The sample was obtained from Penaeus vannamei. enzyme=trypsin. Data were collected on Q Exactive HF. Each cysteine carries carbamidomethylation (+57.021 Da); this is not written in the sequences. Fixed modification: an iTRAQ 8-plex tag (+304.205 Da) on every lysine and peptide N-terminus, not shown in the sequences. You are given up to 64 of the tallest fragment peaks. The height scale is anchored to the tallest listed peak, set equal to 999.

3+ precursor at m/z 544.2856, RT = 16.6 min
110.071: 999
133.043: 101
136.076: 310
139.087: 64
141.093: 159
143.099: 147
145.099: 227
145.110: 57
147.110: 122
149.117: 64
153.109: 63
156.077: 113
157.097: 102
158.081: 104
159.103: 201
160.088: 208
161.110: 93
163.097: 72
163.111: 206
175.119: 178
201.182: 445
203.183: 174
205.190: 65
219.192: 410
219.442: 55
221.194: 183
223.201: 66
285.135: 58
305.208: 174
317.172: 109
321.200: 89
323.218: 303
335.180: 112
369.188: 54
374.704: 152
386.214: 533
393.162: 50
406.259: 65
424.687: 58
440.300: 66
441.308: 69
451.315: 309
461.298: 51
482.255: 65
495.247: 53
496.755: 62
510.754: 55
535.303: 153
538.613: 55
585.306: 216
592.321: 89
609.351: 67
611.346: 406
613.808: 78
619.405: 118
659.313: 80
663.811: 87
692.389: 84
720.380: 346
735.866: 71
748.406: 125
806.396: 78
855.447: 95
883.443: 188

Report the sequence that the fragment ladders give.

The neutral mass calculated from the precursor m/z 544.2856 and charge 3+ is 1629.835 Da.

The y series goes from the C-terminus, and its starting value is water plus a proton (19.018):
y1 451.315: +432.297 = K(+304.21)
y2 611.346: +160.031 = C(+57.02)
y3 748.406: +137.060 = H
Remainder from the last y ion to MH+: 882.44 = a stretch that the mass alone does not identify

Beginning at a proton (1.007), read the b ions from the N-terminus:
b1 406.259: +405.252 = T with the terminal +304.21
b2 535.303: +129.044 = E
b3 592.321: +57.018 = G
b4 720.380: +128.059 = Q
b5 883.443: +163.063 = Y
Delta mass, final b ion to full peptide (MH+ minus water): 729.39 = a stretch that the mass alone does not identify

For the matched peptide, TEGQYHCK, the calculated mass is 1629.839 Da.

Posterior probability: 0.99
Annotated peaks:
- 110.07: imm H
- 133.04: imm C(cam)
- 136.08: imm Y
- 374.70: y3(2+)
- 406.26: b1
- 451.32: y1
- 510.75: b6(2+)
- 535.30: b2
- 538.61: precursor-NH3(3+)
- 592.32: b3
- 611.35: y2
- 692.39: a4
- 720.38: b4
- 748.41: y3
- 855.45: a5
- 883.44: b5